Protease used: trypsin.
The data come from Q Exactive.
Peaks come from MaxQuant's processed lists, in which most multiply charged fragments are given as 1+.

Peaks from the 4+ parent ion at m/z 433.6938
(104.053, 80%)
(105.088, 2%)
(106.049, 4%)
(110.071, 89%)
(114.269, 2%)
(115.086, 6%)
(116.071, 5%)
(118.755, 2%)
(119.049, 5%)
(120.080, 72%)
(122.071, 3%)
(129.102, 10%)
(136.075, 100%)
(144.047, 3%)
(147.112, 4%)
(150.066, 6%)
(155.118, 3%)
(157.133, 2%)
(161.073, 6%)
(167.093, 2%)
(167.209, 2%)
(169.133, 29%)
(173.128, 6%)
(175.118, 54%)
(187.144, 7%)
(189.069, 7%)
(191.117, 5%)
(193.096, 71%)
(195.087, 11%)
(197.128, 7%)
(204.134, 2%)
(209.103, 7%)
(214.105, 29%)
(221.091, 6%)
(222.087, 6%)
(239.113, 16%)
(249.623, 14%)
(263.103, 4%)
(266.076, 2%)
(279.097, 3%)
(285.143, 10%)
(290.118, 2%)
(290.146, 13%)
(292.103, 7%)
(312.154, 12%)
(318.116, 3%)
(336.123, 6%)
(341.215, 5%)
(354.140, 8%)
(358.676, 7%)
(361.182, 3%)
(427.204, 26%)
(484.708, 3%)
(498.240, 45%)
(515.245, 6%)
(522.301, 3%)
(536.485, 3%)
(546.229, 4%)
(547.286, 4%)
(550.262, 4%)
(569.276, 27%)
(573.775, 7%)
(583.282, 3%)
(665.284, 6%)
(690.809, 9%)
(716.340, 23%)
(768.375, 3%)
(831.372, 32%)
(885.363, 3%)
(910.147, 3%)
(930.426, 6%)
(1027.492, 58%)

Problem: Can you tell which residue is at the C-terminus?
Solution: Arginine (R).

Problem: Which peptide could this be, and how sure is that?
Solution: MGYDTHPVDFAAHDR - 0.99

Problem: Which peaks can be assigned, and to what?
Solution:
104.053 → imm M
110.071 → imm H
120.080 → imm F
136.075 → imm Y
161.073 → a2
169.133 → PV-CO internal
175.118 → y1
189.069 → b2
193.096 → GY-CO internal
197.128 → PV internal
209.103 → AH internal
214.105 → y3++
221.091 → GY internal
239.113 → TH internal
249.623 → y4++
263.103 → DF internal
279.097 → YD internal
285.143 → y5++
290.146 → y2
312.154 → PVD internal
354.140 → DTH internal
358.676 → y6++
427.204 → y3
498.240 → y4
569.276 → y5
573.775 → y10-H2O++
690.809 → y12++
716.340 → y6
831.372 → y7
1027.492 → y9

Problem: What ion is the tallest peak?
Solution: You are looking at imm Y at m/z 136.075, which corresponds to the immonium ion of tyrosine.

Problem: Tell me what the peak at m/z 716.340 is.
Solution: m/z 716.340 is identified as y6, representing the last 6 residues (FAAHDR), charge 1+.

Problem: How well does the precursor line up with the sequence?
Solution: -0.6 ppm, based on a calculated m/z of 433.6941.